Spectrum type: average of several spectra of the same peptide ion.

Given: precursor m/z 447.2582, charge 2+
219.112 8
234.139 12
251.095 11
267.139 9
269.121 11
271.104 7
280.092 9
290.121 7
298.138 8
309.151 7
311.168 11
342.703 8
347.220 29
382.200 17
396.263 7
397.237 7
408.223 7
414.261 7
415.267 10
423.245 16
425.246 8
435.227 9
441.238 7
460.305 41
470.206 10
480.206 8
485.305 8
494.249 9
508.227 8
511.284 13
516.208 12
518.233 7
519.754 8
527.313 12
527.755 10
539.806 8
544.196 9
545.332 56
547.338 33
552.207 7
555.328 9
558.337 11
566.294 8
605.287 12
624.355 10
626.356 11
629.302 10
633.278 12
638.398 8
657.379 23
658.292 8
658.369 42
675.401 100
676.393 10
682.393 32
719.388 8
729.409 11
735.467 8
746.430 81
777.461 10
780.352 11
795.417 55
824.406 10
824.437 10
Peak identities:
234.139: y(2) +SK
347.220: y(3) +I
460.305: y(4) +L
547.338: y(5) +S
675.401: y(6) +Q
746.430: y(7) +A
219.112: b(2) +FA
657.379: y(6)-H2O
658.369: y(6)-NH3
729.409: b(7)-H2O
676.393: y(6) isotope
Best match: FAQSLISK (confidence 0.99)
Mods: none
Chemical formula: C41H68N10O12
Stretches of unproven order: S7-K8

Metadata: The sample under study is from Zea mays. Tandem mass spectra were obtained by CID.